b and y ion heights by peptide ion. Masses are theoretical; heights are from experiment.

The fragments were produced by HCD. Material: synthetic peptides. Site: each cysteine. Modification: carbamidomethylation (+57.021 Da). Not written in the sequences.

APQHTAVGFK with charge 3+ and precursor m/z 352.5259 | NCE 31
147.113, 63 <y1+>
169.097, 8 <b2+>
217.611, 3 <b4++>
225.639, 4 <y4++>
268.135, 19 <b5++>
294.181, 17 <y2+>
311.682, 3 <y6++>
351.203, 58 <y3+>
380.211, 19 <y7++>
434.215, 6 <b4+>
444.240, 6 <y8++>
450.271, 49 <y4+>
492.767, 100 <y9++>
521.308, 32 <y5+>
535.262, 14 <b5+>
606.299, 7 <b6+>
622.356, 30 <y6+>
759.415, 55 <y7+>
762.389, 3 <b8+>
887.473, 9 <y8+>

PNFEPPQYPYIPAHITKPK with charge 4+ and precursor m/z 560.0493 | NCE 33
147.113, 2 <y1+>
212.103, 5 <b2+>
244.166, 8 <y2+>
359.171, 4 <b3+>
362.229, 3 <y6++>
372.261, 1 <y3+>
397.748, 1 <y7++>
422.252, 7 <y11+++>
446.274, 11 <y8++>
473.308, 3 <y4+>
488.214, 15 <b4+>
502.816, 5 <y9++>
584.348, 1 <y10++>
585.267, 17 <b5+>
586.392, 4 <y5+>
632.874, 13 <y11++>
665.344, 100 <b17+++>
682.320, 3 <b6+>
714.406, 2 <y12++>
723.451, 3 <y6+>
794.488, 1 <y7+>
810.378, 19 <b7+>
891.541, 34 <y8+>
973.441, 3 <b8+>
1004.625, 4 <y9+>
1167.688, 2 <y10+>
1264.741, 1 <y11+>

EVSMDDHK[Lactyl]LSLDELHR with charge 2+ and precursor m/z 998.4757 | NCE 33
175.119, 56 <y1+>
229.118, 9 <b2+>
312.178, 18 <y2+>
316.150, 5 <b3+>
425.262, 16 <y3+>
554.305, 58 <y4+>
660.357, 38 <y10++>
669.331, 20 <y5+>
717.870, 18 <y11++>
782.416, 18 <y6+>
814.304, 24 <b7+>
840.904, 14 <y13++>
869.448, 92 <y7+>
884.420, 30 <y14++>
933.954, 10 <y15++>
982.532, 100 <y8+>
1014.420, 30 <b8+>
1127.504, 17 <b9+>
1182.648, 55 <y9+>
1319.707, 23 <y10+>
1434.734, 14 <y11+>
1442.647, 9 <b12+>
1549.760, 15 <y12+>
1571.689, 7 <b13+>

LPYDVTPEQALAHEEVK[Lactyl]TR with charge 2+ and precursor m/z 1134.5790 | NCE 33
175.119, 19 <y1+>
211.144, 10 <b2+>
276.167, 4 <y2+>
374.207, 5 <b3+>
476.283, 6 <y3+>
489.234, 24 <b4+>
575.351, 8 <y4+>
588.303, 9 <b5+>
689.350, 11 <b6+>
704.394, 8 <y5+>
741.881, 3 <y12++>
790.407, 27 <y13++>
833.436, 9 <y6+>
840.931, 12 <y14++>
890.465, 3 <y15++>
970.495, 29 <y7+>
1029.510, 4 <y17++>
1041.532, 27 <y8+>
1078.037, 6 <y18++>
1154.616, 17 <y9+>
1225.654, 17 <y10+>
1353.712, 10 <y11+>
1482.755, 3 <y12+>
1579.807, 100 <y13+>
1680.855, 25 <y14+>
1779.924, 4 <y15+>
1894.950, 6 <y16+>

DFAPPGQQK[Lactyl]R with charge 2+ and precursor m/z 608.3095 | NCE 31
175.119, 7 <y1+>
263.103, 30 <b2+>
334.140, 5 <b3+>
344.690, 1 <y5++>
375.235, 1 <y2+>
393.217, 17 <y6++>
431.193, 1 <b4+>
441.743, 100 <y7++>
477.262, 2 <y8++>
503.294, 1 <y3+>
528.245, 1 <b5+>
585.267, 1 <b6+>
631.352, 2 <y4+>
688.374, 6 <y5+>
713.325, 1 <b7+>
785.426, 26 <y6+>
841.384, 1 <b8+>
882.479, 27 <y7+>
953.516, 3 <y8+>
1041.500, 1 <b9+>

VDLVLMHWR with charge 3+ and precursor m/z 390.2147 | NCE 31
175.119, 22 <y1+>
215.103, 22 <b2+>
249.632, 16 <y3++>
315.152, 13 <y4++>
328.187, 36 <b3+>
361.198, 24 <y2+>
371.694, 35 <y5++>
421.229, 32 <y6++>
477.771, 18 <y7++>
498.257, 44 <y3+>
535.284, 24 <y8++>
629.298, 71 <y4+>
742.382, 100 <y5+>
841.450, 36 <y6+>
954.534, 1 <y7+>

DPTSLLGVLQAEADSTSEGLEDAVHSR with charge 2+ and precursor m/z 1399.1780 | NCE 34
175.119, 100 <y1+>
213.087, 18 <b2+>
262.151, 26 <y2+>
399.210, 34 <y3+>
401.167, 29 <b4+>
498.278, 23 <y4+>
514.251, 42 <b5+>
569.315, 77 <y5+>
627.335, 36 <b6+>
684.342, 62 <y6+>
684.356, 62 <b7+>
783.425, 45 <b8+>
896.509, 22 <b9+>
983.490, 31 <y9+>
1199.565, 16 <y11+>
1387.645, 37 <y13+>
1502.672, 30 <y14+>
1573.709, 31 <y15+>
1773.789, 32 <y17+>
1901.847, 24 <y18+>

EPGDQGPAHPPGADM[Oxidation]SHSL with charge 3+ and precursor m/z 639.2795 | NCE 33
110.071, 50 <imm H>
132.102, 2 <y1+>
219.134, 9 <y2+>
227.103, 4 <b2+>
353.147, 13 <y6++>
356.193, 13 <y3+>
443.225, 6 <y4+>
465.703, 10 <y9++>
514.229, 60 <y10++>
582.759, 15 <y11++>
590.260, 11 <y5+>
666.804, 18 <y13++>
695.314, 52 <y14++>
705.287, 5 <y6+>
759.344, 3 <y15++>
833.346, 12 <y8+>
845.368, 10 <y17++>
889.380, 7 <b9+>
930.399, 29 <y9+>
1027.451, 100 <y10+>

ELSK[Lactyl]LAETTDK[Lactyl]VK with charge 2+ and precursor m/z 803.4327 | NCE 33
147.113, 13 <y1+>
243.134, 17 <b2+>
246.181, 4 <y2+>
330.166, 4 <b3+>
446.297, 17 <y3+>
530.282, 9 <b4+>
561.324, 11 <y4+>
643.366, 3 <b5+>
662.372, 16 <y5+>
763.420, 31 <y6+>
892.462, 32 <y7+>
963.499, 100 <y8+>
1076.583, 59 <y9+>
1276.699, 8 <y10+>
1363.731, 16 <y11+>

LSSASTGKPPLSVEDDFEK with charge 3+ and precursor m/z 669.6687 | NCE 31
147.113, 33 <y1+>
201.123, 54 <b2+>
276.155, 13 <y2+>
288.155, 7 <b3+>
327.142, 2 <y5++>
359.193, 9 <b4+>
391.664, 1 <y6++>
423.224, 19 <y3+>
520.293, 2 <b11++>
538.251, 5 <y4+>
589.782, 5 <y10++>
638.309, 81 <y11++>
653.278, 13 <y5+>
702.356, 7 <y12++>
730.867, 8 <y13++>
781.391, 10 <y14++>
782.320, 28 <y6+>
824.907, 28 <y15++>
829.441, 2 <b9+>
860.425, 10 <y16++>
866.425, 2 <b17++>
881.389, 9 <y7+>
903.941, 43 <y17++>
926.494, 1 <b10+>
947.457, 24 <y18++>
968.421, 27 <y8+>
1039.578, 1 <b11+>
1081.505, 1 <y9+>
1178.558, 15 <y10+>
1275.610, 100 <y11+>
1460.727, 1 <y13+>
1648.807, 1 <y15+>

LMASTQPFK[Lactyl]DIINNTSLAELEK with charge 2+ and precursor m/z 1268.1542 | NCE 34
147.113, 24 <y1+>
245.132, 97 <b2+>
276.155, 26 <y2+>
316.169, 51 <b3+>
389.239, 42 <y3+>
403.201, 21 <b4+>
518.282, 35 <y4+>
589.319, 59 <y5+>
632.307, 23 <b6+>
702.403, 41 <y6+>
789.435, 48 <y7+>
890.483, 45 <y8+>
952.504, 25 <y16++>
1004.526, 57 <y9+>
1118.569, 100 <y10+>
1231.653, 69 <y11+>
1344.737, 37 <y12+>
1459.764, 79 <y13+>
1659.880, 35 <y14+>
1806.948, 9 <y15+>
1904.001, 82 <y16+>

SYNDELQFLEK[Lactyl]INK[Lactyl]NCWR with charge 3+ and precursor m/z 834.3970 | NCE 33
175.119, 100 <y1+>
251.103, 39 <b2+>
361.198, 40 <y2+>
480.173, 24 <b4+>
609.215, 27 <b5+>
833.902, 14 <b13++>
850.358, 22 <b7+>
997.426, 36 <b8+>

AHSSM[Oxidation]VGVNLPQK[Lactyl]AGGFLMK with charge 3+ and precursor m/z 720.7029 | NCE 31
147.113, 70 <y1+>
209.103, 19 <b2+>
265.605, 1 <b5++>
278.153, 10 <y2+>
343.650, 28 <b7++>
383.167, 9 <b4+>
391.237, 6 <y3+>
393.184, 6 <b8++>
450.206, 10 <b9++>
462.255, 8 <y8++>
506.748, 35 <b10++>
526.284, 7 <y9++>
530.203, 22 <b5+>
574.810, 100 <y10++>
595.327, 5 <y5+>
629.271, 25 <b6+>
631.352, 16 <y11++>
652.349, 25 <y6+>
686.293, 29 <b7+>
723.386, 66 <y7+>
754.880, 3 <b14++>
766.419, 2 <y14++>
783.391, 3 <b15++>
785.361, 26 <b8+>
899.404, 65 <b9+>
923.502, 36 <y8+>
1051.560, 12 <y9+>
1148.613, 94 <y10+>
1237.599, 7 <b12+>
1261.697, 4 <y11+>
1375.740, 4 <y12+>
1531.830, 2 <y14+>
1622.796, 1 <b16+>

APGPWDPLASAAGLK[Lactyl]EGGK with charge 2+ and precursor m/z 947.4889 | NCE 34
147.113, 43 <y1+>
169.097, 23 <b2+>
204.134, 9 <y2+>
226.119, 31 <b3+>
261.156, 35 <y3+>
390.198, 23 <y4+>
509.251, 14 <b5+>
590.314, 23 <y5+>
624.278, 28 <b6+>
703.398, 6 <y6+>
721.330, 6 <b7+>
760.420, 28 <y7+>
831.457, 22 <y8+>
834.414, 15 <b8+>
902.494, 28 <y9+>
911.970, 8 <y18++>
989.526, 38 <y10+>
1060.563, 26 <y11+>
1063.521, 8 <b11+>
1134.558, 12 <b12+>
1173.647, 14 <y12+>
1191.579, 19 <b13+>
1270.700, 100 <y13+>
1385.727, 9 <y14+>
1725.881, 6 <y17+>